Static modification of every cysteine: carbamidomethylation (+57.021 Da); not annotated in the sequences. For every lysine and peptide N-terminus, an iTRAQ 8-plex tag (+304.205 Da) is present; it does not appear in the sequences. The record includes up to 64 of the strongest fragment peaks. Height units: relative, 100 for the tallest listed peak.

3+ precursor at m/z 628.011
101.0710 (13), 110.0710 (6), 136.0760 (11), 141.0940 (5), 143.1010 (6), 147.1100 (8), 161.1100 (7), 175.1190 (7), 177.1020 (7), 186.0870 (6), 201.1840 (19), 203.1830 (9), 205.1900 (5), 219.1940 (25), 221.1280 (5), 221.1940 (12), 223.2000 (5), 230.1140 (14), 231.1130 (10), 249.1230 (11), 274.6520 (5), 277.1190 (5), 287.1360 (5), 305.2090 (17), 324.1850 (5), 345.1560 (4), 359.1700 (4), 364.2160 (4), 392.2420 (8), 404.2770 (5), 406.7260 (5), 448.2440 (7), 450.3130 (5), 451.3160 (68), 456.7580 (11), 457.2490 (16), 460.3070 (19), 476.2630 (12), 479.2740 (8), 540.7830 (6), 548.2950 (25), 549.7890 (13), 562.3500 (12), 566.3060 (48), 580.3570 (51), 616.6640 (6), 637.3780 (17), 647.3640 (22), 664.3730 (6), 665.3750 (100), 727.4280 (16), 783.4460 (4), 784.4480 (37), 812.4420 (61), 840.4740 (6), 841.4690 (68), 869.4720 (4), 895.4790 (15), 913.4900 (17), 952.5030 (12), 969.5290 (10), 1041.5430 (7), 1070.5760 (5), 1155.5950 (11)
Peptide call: SSSVFTQGGFEK
Estimated confidence: very high, 99%
Also possible: -
Theoretical neutral mass: 1881.0094 Da
Share of listed intensity explained: 73%
Backbone bonds with an ion: 11 of 11
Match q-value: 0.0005
Species: Phaeodactylum tricornutum
Order not shown by the fragments: none
Fragment assignments: y1 = 451.3160, y2 = 580.3570, y3 = 727.4280, y3^2+ = 364.2160, y4 = 784.4480, y5 = 841.4690, y6 = 969.5290, y7 = 1070.5760, b1 = 392.2420, b2 = 479.2740, b3 = 566.3060, b4 = 665.3750, b5 = 812.4420, b6 = 913.4900, b7 = 1041.5430, b9 = 1155.5950, y2-H2O = 562.3500, y6-NH3 = 952.5030, y6-H2O^2+ = 476.2630, b3-H2O = 548.2950, b4-H2O = 647.3640, b6-H2O = 895.4790, a4 = 637.3780, int QG = 186.0870, int FT-CO = 221.1280, int TQ = 230.1140, int FT-H2O = 231.1130, int FT = 249.1230, int FE = 277.1190, int TQG = 287.1360, immonium Q = 101.0710, cleaved tag = 305.2090

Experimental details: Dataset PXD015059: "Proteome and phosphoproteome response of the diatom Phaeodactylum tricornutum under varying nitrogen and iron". Organism of origin: Phaeodactylum tricornutum. Sample details: material: cells. Proteins were digested with trypsin. MS used: LTQ Orbitrap Velos.